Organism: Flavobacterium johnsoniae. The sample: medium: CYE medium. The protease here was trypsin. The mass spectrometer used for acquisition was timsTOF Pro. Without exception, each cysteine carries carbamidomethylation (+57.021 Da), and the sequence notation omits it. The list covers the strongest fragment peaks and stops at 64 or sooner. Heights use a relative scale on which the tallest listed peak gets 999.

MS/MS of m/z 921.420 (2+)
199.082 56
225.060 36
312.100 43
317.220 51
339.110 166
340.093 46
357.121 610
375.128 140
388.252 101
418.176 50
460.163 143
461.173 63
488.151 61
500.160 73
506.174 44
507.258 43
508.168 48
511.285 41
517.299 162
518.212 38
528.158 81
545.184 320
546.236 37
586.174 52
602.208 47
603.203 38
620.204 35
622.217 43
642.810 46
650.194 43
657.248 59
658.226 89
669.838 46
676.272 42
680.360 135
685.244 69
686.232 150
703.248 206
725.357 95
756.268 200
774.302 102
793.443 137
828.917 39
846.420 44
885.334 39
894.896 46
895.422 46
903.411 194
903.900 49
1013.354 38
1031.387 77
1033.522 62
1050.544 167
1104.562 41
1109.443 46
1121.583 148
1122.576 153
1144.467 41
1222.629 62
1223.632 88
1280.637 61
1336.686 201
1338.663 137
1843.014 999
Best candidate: GW[Oxidation]N[Deamidated]MGGTAQELYEAGIK (likely); or GWN[Deamidated]M[Oxidation]GGTAQELYEAGIK (long shot)
These differ only in where the modification sits.
Species: Flavobacterium johnsoniae
Observed mass: 1840.825 Da
Assigned peaks for the leading candidate: y3 317.220, y4 388.252, y5 517.299, y6 680.360, y7 793.443, y9 1050.544, y10 1121.583, y11 1222.629, y13 1336.686, b3 375.128, b4 506.174, b6 620.204, y9-NH3 1033.522, y10-NH3 1104.562, y14-H2O 2+ 725.357, b3-H2O 357.121, b4-H2O 488.151, b5-H2O 545.184, b6-H2O 602.208, b7-H2O 703.248, b8-H2O 774.302, b10-H2O 1031.387, b11-H2O 1144.467, y11 M+1 1223.632